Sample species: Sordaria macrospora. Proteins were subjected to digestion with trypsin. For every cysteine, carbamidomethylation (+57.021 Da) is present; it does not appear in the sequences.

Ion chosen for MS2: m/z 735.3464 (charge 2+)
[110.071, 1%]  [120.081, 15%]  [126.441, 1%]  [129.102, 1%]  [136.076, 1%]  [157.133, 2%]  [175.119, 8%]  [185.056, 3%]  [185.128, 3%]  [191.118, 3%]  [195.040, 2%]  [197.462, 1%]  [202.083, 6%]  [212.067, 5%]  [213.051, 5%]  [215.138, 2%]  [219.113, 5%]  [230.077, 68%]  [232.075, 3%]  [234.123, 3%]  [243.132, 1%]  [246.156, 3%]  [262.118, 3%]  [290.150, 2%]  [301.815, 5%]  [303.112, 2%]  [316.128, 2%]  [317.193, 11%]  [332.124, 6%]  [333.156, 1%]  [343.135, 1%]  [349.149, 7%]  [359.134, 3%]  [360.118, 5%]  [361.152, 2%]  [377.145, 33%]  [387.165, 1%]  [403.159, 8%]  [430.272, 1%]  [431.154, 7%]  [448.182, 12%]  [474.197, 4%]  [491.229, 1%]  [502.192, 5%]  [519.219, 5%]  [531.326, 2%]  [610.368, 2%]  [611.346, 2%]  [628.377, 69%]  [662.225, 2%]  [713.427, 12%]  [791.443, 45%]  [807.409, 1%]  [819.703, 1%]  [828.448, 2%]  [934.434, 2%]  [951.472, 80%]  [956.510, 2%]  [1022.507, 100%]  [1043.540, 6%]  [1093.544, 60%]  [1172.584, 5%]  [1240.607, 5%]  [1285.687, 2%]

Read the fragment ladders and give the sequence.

With a charge of 2+, the precursor at m/z 735.3464 amounts to 1468.678 Da as a neutral molecule.

y ladder as read from the C-terminus, with water plus a proton (19.018) as the base:
y1 175.119: +156.101 = R
y2 246.156: +71.037 = A
y3 317.193: +71.037 = A
y4 430.272: +113.079 = L/I
y5 531.326: +101.054 = T
y6 628.377: +97.051 = P
y7 791.443: +163.066 = Y
y8 951.472: +160.029 = C(+57.02)
y9 1022.507: +71.035 = A
y10 1093.544: +71.037 = A
y11 1240.607: +147.063 = F
Difference between MH+ and the last y ion: 229.08 = a gap (could be D + N, in either order)

For the b series, read from the N-terminus and start from a proton (1.007):
b2 230.077: +229.070 = a gap (could be D + N, in either order)
b3 377.145: +147.068 = F
b4 448.182: +71.037 = A
b5 519.219: +71.037 = A

From these steps alone: (229.070 Da)FAACYPTLAAR. Leu and Ile weigh the same, so both are written L.

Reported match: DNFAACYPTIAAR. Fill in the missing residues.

229.070: DN, 229.070 by calculation
Its calculated mass is 1468.677 Da, and the precursor gives 1468.678.

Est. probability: 99%
Assigned peaks:
ion	m/z
imm F	120.08
imm Y	136.08
int. IA-28	157.13
y1	175.12
int. IA	185.13
int. FA-28	191.12
a2	202.08
b2-18	212.07
b2-17	213.05
int. TI	215.14
int. FA	219.11
b2	230.08
int. AC	232.08
int. NF-28	234.12
y2	246.16
int. NF	262.12
int. FAA	290.15
int. AAC	303.11
y3	317.19
int. NFA	333.16
a3	349.15
b3-18	359.13
b3-17	360.12
b3	377.15
y4	430.27
b4-17	431.15
b4	448.18
b5-17	502.19
b5	519.22
y5	531.33
y6-18	610.37
y6-17	611.35
y6	628.38
b6-17	662.23
y7	791.44
y8	951.47
y9	1022.51
y10	1093.54
y11	1240.61